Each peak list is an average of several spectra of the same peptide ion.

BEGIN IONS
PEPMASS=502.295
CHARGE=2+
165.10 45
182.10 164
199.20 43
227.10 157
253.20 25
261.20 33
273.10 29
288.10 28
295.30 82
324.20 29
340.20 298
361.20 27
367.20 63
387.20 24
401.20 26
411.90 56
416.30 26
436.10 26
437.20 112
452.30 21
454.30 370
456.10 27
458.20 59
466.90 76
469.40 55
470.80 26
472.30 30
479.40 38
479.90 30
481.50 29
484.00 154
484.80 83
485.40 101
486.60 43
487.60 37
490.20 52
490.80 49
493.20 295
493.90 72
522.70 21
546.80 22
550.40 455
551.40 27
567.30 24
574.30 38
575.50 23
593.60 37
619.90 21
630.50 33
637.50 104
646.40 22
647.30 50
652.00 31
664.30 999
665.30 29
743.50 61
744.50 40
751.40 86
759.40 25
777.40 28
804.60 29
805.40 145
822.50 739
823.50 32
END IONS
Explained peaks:
182.10	y1
253.20	y2
367.20	y3
454.30	y4
567.30	y5
664.30	y6
777.40	y7
227.10	b2
340.20	b3
550.40	b5
637.50	b6
751.40	b7
822.50	b8
436.10	y4-H2O
646.40	y6-H2O
647.30	y6-NH3
759.40	y7-H2O
805.40	b8-NH3
199.20	a2
437.20	b4 or y4-NH3
493.20	p-H2O²⁺
551.40	b5 M+1
665.30	y6 M+1
823.50	b8 M+1
Best hit: LLLPISNAY
ID confidence: 0.99
Theoretical neutral mass: 1002.5750 Da | Explained intensity: 71% | Source protein: Cytochrome b-c1 complex subunit 7 (qcr7, O74533) | Location: 19-27 | Species: Schizosaccharomyces pombe | Residues the ladder does not order: none

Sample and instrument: The sample was prepared from Schizosaccharomyces pombe. Fragmentation used: CID. Fragments were measured at unit resolution, so match them within 0.5 m/z.